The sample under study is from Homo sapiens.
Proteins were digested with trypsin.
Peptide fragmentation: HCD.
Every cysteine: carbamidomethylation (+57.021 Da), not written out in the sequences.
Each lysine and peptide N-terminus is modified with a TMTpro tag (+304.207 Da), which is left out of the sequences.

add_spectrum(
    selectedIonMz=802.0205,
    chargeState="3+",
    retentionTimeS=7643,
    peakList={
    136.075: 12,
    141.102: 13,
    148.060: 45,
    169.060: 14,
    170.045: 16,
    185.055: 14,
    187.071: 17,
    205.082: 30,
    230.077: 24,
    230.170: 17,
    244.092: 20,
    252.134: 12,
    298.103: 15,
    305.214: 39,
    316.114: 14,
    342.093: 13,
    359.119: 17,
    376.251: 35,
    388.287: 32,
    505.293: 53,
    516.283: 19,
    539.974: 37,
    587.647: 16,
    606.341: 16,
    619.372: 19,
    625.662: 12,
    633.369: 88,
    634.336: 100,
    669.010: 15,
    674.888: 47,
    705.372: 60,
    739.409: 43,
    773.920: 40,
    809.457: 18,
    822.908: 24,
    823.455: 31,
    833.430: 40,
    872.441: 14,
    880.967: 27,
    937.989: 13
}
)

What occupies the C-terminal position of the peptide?
It is glutamate (E).

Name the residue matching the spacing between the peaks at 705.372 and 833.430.
Subtraction gives 128.058, which matches the residue mass of glutamine (Q) (128.059).

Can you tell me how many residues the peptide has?
Its length is 15 residues.

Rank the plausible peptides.
AEEAQKT[Phospho]ES[Phospho]VDNEGE 0.99

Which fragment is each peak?
634.336,b3
633.369,b6 2+
705.372,b4
505.293,b2
674.888,b7-H3PO4 2+
148.060,y1
739.409,b8-H3PO4 2+
833.430,b5
305.214,cleaved tag
376.251,b1
205.082,y2
230.077,int DN
822.908,b9-H3PO4 2+
244.092,int NE
187.071,y2-H2O
359.119,int DNE
606.341,a3
316.114,y3-H2O
872.441,b10-H3PO4 2+

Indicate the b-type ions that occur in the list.
b1, b2, b3, b4, b5 and b6.

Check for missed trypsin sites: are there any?
missed=1; after K6.